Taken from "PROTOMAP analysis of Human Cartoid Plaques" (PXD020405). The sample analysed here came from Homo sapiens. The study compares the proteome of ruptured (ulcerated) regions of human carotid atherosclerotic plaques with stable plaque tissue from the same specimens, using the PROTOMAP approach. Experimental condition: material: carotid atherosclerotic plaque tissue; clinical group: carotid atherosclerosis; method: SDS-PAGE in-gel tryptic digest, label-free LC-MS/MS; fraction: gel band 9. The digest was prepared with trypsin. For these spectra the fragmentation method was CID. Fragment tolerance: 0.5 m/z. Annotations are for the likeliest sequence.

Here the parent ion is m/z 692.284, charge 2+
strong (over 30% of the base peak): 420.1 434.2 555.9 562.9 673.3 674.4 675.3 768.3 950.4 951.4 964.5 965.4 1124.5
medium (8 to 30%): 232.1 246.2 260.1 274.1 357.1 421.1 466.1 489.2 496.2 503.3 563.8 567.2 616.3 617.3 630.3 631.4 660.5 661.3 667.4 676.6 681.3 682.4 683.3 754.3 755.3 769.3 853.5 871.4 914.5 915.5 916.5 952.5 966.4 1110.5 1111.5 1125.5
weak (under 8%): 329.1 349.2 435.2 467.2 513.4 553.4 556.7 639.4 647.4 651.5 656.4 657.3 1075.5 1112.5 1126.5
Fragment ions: 349.2 (y2 +C[Propionamide]R) | 496.2 (y3 +M[Oxidation]) | 567.2 (y4 +A) | 681.3 (y5 +N) | 768.3 (y6 +S) | 434.2 (y7(2+) +V) | 964.5 (y8 +P) | 1124.5 (y9 +C[Carbamidomethyl]) | 562.9 (y9(2+)) | 260.1 (b2 +C[Carbamidomethyl]V) | 420.1 (b3 +C[Carbamidomethyl]) | 616.3 (b5 +PV) | 871.4 (b8-NH3) | 232.1 (a2) | 489.2 (a4) | 421.1 (b3 13C) | 769.3 (y6 13C) | 965.4 (y8 13C) | 1125.5 (y9 13C)
Peptide call: C[Carbamidomethyl]VC[Carbamidomethyl]PVSNAM[Oxidation]C[Propionamide]R (likely)
Observed mass: 1382.553 Da